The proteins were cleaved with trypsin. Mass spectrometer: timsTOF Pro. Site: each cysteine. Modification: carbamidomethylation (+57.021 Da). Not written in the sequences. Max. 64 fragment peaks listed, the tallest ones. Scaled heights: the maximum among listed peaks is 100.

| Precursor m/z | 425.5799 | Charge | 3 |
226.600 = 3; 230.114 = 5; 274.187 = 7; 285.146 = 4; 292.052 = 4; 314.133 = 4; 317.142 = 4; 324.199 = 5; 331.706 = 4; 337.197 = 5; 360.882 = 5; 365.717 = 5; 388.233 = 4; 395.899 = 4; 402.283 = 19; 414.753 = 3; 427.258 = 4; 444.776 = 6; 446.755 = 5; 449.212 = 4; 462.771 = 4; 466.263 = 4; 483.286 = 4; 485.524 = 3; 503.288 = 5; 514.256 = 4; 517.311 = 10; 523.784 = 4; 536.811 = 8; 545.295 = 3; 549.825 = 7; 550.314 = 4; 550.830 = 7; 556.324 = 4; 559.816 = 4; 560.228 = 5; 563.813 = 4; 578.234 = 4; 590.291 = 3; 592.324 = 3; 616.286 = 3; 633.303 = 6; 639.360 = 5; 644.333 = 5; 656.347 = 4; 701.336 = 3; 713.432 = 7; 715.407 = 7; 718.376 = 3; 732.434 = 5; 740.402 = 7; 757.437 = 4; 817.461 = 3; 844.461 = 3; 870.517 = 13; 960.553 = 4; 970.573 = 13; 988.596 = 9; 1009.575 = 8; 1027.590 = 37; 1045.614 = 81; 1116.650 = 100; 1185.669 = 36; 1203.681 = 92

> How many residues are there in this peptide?
A total of 12 residues.

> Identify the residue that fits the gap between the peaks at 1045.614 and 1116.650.
Gap 71.036: alanine (A), residue mass 71.037.

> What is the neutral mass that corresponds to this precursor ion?
By the relation M = (m/z − 1.00728) × 3, M is 1273.718 Da.

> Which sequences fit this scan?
{"ASAGTITRDKVR": "99%"}

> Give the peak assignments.
230.114,b3+
274.187,y2+
402.283,y3+
517.311,y4+
549.825,y10-H2O++
550.314,y10-NH3++
740.402,b8-H2O+
757.437,y6-NH3+
870.517,y7-NH3+
970.573,y8-H2O+
988.596,y8+
1045.614,y9+
1116.650,y10+
1185.669,y11-H2O+
1203.681,y11+

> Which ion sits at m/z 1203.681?
mz=1203.681; ion=y11+; description=the last 11 residues (SAGTITRDKVR), charge 1+

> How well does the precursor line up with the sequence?
From the calculated m/z, 425.5774, an error of +6.0 ppm follows.

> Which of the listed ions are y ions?
y2, y3, y4, y8, y9, y10 and y11.

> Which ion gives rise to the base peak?
m/z 1116.650, ion y10+, the last 10 residues (AGTITRDKVR), charge 1+.